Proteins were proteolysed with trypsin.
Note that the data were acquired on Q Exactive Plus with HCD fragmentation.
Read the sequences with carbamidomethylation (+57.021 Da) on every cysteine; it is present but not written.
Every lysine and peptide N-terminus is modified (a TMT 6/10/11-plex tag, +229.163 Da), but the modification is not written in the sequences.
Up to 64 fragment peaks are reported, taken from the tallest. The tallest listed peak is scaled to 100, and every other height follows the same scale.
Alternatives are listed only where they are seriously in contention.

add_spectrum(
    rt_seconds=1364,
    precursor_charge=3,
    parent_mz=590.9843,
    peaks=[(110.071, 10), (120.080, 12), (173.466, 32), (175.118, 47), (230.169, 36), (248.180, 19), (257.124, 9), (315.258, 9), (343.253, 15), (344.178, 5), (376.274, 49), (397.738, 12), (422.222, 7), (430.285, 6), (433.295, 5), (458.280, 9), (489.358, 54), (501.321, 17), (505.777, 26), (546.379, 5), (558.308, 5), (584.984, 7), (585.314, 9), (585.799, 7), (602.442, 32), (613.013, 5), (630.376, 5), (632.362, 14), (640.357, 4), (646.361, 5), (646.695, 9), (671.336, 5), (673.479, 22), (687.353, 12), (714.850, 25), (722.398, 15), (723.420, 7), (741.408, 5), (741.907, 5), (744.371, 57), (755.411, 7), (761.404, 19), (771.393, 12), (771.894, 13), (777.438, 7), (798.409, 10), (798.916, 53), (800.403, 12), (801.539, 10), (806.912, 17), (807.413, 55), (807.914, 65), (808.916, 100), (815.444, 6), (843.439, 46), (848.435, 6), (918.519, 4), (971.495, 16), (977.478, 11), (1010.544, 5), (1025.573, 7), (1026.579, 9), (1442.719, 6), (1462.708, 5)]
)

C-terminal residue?
Arginine, symbol R.

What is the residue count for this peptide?
Its length is 11 residues.

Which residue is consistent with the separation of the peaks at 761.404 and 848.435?
The separation is 87.031, consistent with serine (S) at residue mass 87.032.

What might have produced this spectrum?
LSAMESEFKDR
ID confidence: 99%

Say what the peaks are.
175.118 = y1, 397.738 = y4^2, 1010.544 = y6, 505.777 = y6^2, 671.336 = y9^2, 714.850 = y10^2, 343.253 = b1, 430.285 = b2, 501.321 = b3, 632.362 = b4, 761.404 = b5, 848.435 = b6, 977.478 = b7, 741.408 = b9^2, 798.916 = b10^2, 630.376 = y3-NH3, 777.438 = y4-NH3, 315.258 = a1, 584.984 = parent-H2O^3, 585.314 = parent-NH3^3, 120.080 = immonium F, 230.169 = tag ion, 741.907 = b9^2+i
Probable second peptide in the scan: DVGGEGVQQALLK [z=3] - 376.274 = y1, 489.358 = y2, 558.308 = b4, 602.442 = y3, 673.479 = y4, 687.353 = b5, 744.371 = b6, 801.539 = y5, 843.439 = b7, 971.495 = b8